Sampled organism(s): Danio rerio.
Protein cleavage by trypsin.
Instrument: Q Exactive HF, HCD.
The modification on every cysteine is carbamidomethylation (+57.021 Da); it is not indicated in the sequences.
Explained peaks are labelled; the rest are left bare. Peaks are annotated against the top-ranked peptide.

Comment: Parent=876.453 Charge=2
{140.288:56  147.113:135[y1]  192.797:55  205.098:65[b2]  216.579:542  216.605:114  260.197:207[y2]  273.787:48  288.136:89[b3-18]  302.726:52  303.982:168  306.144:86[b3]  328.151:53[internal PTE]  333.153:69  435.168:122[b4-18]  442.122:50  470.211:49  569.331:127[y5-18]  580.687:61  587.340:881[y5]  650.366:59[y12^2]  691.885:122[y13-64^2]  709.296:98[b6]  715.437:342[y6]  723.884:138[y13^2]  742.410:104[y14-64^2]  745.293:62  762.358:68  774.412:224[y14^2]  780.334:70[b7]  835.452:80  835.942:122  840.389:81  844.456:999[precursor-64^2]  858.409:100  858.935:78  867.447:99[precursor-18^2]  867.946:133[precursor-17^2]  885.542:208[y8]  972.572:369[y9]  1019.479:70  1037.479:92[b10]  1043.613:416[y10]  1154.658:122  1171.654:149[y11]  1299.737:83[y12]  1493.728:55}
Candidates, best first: {"GFTM[+15.9949]QQASGIKPTELK": "99%"}
Modifications: oxidation on M4; Monoisotopic mass: 1750.8924 Da; Intensity explained: 72%; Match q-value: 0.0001; Source protein: Cellular retinaldehyde-binding protein b (rlbp1b, Q6P027); Residues: 206-221; Taxon: Danio rerio; Neutral mass: 1750.891 Da; Stretches of unproven order: G1-F2, G9-I10, P12-E14